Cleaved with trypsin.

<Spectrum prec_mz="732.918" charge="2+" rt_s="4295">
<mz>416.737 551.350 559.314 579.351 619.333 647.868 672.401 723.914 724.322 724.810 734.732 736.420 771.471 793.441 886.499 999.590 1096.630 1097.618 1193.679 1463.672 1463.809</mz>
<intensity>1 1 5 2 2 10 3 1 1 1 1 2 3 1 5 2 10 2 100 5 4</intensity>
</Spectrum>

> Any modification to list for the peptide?
None to report.

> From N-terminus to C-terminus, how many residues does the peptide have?
14 amino acid residues.

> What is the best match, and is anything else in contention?
#1 GITPPIDVLPSLSR | 99%

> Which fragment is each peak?
551.350 a6+, 559.314 y5+, 579.351 b6+, 647.868 y12++, 672.401 y6+, 723.914 p-H2O++, 771.471 y7+, 793.441 b8+, 886.499 y8+, 999.590 y9+, 1096.630 y10+, 1193.679 y11+

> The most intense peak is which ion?
The ion y11+ accounts for m/z 1193.679: the last 11 residues (PPIDVLPSLSR), charge 1+.

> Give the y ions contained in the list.
y5, y6, y7, y8, y9, y10, y11 and y12.